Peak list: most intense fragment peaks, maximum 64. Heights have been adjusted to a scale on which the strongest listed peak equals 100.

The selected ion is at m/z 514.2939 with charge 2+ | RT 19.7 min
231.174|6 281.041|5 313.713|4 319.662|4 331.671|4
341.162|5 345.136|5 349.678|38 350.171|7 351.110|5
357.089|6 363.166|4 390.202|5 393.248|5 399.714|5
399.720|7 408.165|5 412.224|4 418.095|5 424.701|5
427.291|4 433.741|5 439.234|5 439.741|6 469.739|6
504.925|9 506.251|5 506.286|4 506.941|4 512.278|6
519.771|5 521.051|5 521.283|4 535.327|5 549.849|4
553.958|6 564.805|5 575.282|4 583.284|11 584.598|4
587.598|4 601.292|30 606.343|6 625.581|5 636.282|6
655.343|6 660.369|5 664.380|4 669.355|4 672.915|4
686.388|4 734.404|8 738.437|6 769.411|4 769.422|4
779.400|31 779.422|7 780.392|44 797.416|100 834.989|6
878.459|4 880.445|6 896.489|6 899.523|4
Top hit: QKASGEPVVL
How sure: 99%
Modified residues: none; Calculated monoisotopic mass: 1026.5710 Da; Explained intensity: 53%; Bonds covered: 5 of 9; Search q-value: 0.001; Protein match: Superoxide dismutase [Cu-Zn] (Sod1, P08228); Residues: 23-32; Taxon: Mus musculus; Precursor neutral mass: 1026.573 Da; Order not shown by the fragments: K2-E6
Fragment ions:
231.17  y2
341.16  b7-NH3^2
349.68  b7^2
390.20  b8-H2O^2
427.29  y4
439.74  b9-H2O^2
583.28  b6-H2O
601.29  b6
769.42  a8
779.40  b8-H2O
780.39  b8-NH3
797.42  b8
896.49  b9
899.52  y9

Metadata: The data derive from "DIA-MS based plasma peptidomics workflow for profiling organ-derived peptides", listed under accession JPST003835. Source species: Mus musculus. Sample conditions: material: liver; extract: endogenous peptide extract. No protease step here; the peptides were measured undigested. MS used: timsTOF HT.